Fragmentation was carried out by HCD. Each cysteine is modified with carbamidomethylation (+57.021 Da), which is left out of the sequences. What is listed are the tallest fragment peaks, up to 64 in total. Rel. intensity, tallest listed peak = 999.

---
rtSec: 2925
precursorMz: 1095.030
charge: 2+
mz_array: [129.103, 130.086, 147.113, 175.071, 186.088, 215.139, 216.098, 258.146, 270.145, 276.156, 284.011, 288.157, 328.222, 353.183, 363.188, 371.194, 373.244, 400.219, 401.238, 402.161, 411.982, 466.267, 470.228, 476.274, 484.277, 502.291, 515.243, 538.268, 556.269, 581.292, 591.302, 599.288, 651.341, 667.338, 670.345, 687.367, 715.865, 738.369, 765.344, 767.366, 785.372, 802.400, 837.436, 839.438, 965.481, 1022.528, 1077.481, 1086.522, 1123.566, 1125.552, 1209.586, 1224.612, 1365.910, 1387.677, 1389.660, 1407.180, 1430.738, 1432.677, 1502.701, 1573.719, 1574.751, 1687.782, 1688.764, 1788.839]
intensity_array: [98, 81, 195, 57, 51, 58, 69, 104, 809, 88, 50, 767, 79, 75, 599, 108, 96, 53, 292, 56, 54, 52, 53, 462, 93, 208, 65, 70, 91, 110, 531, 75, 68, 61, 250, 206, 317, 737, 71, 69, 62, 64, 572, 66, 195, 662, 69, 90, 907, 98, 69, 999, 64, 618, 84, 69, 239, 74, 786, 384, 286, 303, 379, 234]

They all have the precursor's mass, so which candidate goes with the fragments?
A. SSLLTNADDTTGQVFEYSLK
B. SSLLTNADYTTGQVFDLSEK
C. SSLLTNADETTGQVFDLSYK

SSLLTNADYTTGQVFDLSEK, choice B. Matching the b and y ions to the spectrum gives 12 for A, 22 for B and 12 for C.

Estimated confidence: almost certain, 99%
Peak assignments: 129.10 = y1-H2O, 130.09 = y1-NH3, 147.11 = y1, 175.07 = b2, 186.09 = internal NA, 215.14 = internal LT, 216.10 = internal TN, 258.15 = y2-H2O, 270.15 = b3-H2O, 276.16 = y2, 288.16 = b3, 328.22 = internal LLT, 363.19 = y3, 373.24 = a4, 400.22 = internal LTNA, 401.24 = b4, 402.16 = internal TNAD, 476.27 = y4, 484.28 = b5-H2O, 502.29 = b5, 591.30 = y5, 670.35 = b7-NH3, 687.37 = b7, 738.37 = y6, 785.37 = b8-NH3, 802.40 = b8, 837.44 = y7, 965.48 = y8, 1022.53 = y9, 1086.52 = prec-NH3(2+), 1123.57 = y10, 1224.61 = y11, 1387.68 = y12, 1502.70 = y13, 1573.72 = y14, 1687.78 = y15, 1788.84 = y16